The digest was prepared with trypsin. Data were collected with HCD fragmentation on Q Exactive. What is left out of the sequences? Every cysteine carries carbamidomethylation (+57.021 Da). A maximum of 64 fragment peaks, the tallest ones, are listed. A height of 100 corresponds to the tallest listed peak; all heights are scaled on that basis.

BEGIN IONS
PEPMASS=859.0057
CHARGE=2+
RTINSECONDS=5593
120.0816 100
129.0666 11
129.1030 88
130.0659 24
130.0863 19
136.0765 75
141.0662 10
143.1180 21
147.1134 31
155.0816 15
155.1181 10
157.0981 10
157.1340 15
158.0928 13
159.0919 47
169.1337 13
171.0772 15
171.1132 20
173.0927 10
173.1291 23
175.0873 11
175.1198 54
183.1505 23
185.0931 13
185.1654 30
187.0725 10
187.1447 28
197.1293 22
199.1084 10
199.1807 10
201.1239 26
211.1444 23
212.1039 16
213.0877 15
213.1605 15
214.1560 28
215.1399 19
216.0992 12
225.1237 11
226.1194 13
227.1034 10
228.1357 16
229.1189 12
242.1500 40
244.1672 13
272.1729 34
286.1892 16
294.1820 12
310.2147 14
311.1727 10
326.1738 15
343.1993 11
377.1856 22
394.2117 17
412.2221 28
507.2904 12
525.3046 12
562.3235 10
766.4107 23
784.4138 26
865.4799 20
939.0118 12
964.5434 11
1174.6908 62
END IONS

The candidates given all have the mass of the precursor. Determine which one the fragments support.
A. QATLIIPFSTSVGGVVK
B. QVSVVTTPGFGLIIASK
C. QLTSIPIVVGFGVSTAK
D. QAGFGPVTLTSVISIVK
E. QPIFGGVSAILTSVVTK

Option C.

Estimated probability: 0.99
Fragment annotation:
120.0816: immonium F
129.1030: y1-H2O
1174.6908: y12
242.1500: b2
147.1134: y1
214.1560: a2
412.2221: b4-H2O
201.1239: y2-NH3
766.4107: y8
865.4799: y9
130.0863: y1-NH3
326.1738: b3-NH3
310.2147: internal PIV
525.3046: b5-H2O
964.5434: y10
225.1237: b2-NH3
343.1993: b3
562.3235: y6